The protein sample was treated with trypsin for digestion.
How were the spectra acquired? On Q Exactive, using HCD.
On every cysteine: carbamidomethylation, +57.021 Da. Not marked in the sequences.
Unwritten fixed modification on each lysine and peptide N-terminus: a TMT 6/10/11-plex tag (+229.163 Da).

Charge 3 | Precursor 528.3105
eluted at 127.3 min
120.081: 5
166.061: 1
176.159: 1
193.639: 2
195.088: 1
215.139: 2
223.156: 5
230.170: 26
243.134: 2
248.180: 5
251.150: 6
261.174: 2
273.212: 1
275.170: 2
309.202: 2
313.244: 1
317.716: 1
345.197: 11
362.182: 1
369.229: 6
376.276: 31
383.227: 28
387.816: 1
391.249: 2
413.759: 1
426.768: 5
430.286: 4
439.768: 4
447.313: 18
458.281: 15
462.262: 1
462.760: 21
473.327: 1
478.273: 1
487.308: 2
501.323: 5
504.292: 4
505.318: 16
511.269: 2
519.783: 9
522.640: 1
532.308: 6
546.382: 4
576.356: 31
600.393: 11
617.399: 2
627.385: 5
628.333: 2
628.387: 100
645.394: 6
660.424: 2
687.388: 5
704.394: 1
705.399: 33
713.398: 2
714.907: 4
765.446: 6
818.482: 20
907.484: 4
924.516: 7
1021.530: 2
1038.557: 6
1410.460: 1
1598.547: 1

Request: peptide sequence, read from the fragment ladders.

The precursor appears at m/z 528.3105 with charge 3+; its neutral mass is 1581.910 Da.

Here is the y series, read from the C-terminus and starting from water plus a proton (19.018):
y1 376.276: +357.258 = K(+229.16)
y2 505.318: +129.042 = E
y3 576.356: +71.038 = A
y4 705.399: +129.043 = E
y5 818.482: +113.083 = L/I
Remainder from the last y ion to MH+: 764.43 = a stretch of undetermined residues

The b series goes from the N-terminus, and its starting value is a proton (1.007):
b1 345.197: +344.190 = D with the terminal +229.16
b2 458.281: +113.084 = L/I
b4 628.387: +170.106 = possibly A + V, or G + L/I
b5 765.446: +137.059 = H

The steps fix DL{170.106}HLEAEK, where a mass stands for residues that they leave open. L is written for L/I.

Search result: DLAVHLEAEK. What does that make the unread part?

AV accounts for the 170.106 gap (calc. 170.106).
Total: 1581.913 Da calculated, 1581.910 Da from the precursor.

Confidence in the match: very strong, 99%
Peak identities:
215.14  LE-CO internal
223.16  HL-CO internal
230.17  whole tag
243.13  LE internal
251.15  HL internal
345.20  b1+
376.28  y1+
383.23  b5++
430.29  a2+
439.77  b6++
458.28  b2+
478.27  y6++
487.31  y2-H2O+
501.32  a3+
504.29  b7++
505.32  y2+
522.64  parent-NH3+++
576.36  y3+
600.39  a4+
628.39  b4+
687.39  y4-H2O+
705.40  y4+
765.45  b5+
818.48  y5+